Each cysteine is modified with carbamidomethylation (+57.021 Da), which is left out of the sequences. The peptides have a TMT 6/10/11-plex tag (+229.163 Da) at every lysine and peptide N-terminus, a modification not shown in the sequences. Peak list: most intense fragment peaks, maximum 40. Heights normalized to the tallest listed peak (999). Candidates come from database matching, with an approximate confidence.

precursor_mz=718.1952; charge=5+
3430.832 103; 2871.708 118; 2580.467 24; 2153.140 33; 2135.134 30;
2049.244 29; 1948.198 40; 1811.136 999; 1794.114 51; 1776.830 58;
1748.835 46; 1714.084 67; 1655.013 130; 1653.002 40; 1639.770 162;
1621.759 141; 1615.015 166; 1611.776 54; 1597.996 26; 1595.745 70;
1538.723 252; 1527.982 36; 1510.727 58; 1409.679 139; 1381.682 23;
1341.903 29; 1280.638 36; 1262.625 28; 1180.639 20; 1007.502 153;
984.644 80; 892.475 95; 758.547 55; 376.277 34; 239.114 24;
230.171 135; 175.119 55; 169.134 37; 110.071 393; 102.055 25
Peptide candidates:
1. VYREDDTATEETHPVSWKPEIIKR: secure
Modifications: only the fixed ones
Monoisotopic mass: 3585.9400 Da
Mass error: -0.1 ppm
Intensity explained: 85%
Source protein: Pleiotropic regulator 1 (PLRG1, O43660)
Residues: 488-511
Measured neutral mass: 3585.940 Da
Fragment annotation: {"102.055": "E immonium", "110.071": "H immonium", "175.119": "y1+", "230.171": "intact tag", "239.114": "internal TH", "758.547": "y4+", "892.475": "b5+", "984.644": "y6+", "1007.502": "b6+", "1262.625": "b9-H2O+", "1280.638": "b9+", "1341.903": "y7+", "1381.682": "a10+", "1409.679": "b10+", "1510.727": "a11+", "1527.982": "y8+", "1538.723": "b11+", "1597.996": "y9-NH3+", "1611.776": "a12+", "1615.015": "y9+", "1621.759": "b12-H2O+", "1639.770": "b12+", "1714.084": "y10+", "1748.835": "a13+", "1776.830": "b13+", "1794.114": "y11-NH3+", "1811.136": "y11+", "1948.198": "y12+", "2049.244": "y13+", "2580.467": "y18+"}

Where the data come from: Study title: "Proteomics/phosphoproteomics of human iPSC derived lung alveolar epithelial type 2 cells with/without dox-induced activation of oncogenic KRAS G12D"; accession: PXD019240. Taxonomy: Homo sapiens. Sample details: strain: iPSC line with NKX2-1 GFP and SFTPC tdTomato reporters; material: iPSC-derived alveolar epithelial type 2 cells; genotype: doxycycline-inducible KRAS G12D in AAVS1; extract: whole proteome; tmt mix: doxycycline vs vehicle. Peptides were generated by digestion with trypsin. The mass spectrometer was Q Exactive HF-X. The peak lists were processed by MaxQuant, which moves fragments of known charge to their 1+ m/z.